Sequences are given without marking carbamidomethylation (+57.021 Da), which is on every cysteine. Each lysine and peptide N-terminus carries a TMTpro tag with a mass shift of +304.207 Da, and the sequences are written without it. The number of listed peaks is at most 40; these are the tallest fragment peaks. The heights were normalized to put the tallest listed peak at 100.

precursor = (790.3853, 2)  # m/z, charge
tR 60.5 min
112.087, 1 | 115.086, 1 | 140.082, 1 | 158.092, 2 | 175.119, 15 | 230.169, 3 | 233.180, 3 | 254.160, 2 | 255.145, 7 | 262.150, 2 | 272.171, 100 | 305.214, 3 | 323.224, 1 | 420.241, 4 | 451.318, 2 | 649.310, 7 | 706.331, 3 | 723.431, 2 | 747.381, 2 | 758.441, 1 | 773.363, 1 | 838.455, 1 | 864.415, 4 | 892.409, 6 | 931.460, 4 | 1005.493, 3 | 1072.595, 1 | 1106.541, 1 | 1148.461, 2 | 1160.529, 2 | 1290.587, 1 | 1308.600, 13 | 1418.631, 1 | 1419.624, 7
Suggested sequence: DNDGWLTSDPR (prob. 99%)
Modifications: only the fixed ones; Mass error: -2.4 ppm; Explained intensity: 85%; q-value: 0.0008; From protein: Fibrinogen beta chain (FGB, P02675); Protein's organism: Homo sapiens; Order taken from the database: N2-D3, S8-D9
What each peak is:
m/z 112.087: imm. R-NH3
m/z 158.092: y1-NH3+
m/z 175.119: y1+
m/z 254.160: y2-H2O+
m/z 255.145: y2-NH3+
m/z 272.171: y2+
m/z 305.214: intact tag
m/z 420.241: b1+
m/z 649.310: b3+
m/z 706.331: b4+
m/z 864.415: a5+
m/z 892.409: b5+
m/z 931.460: y8+
m/z 1005.493: b6+
m/z 1106.541: b7+
m/z 1160.529: y10+
m/z 1290.587: b9-H2O+
m/z 1308.600: b9+

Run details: Species sampled: Homo sapiens. Digestion was done with trypsin. Instrument: Orbitrap Exploris 480 (fragmentation by HCD).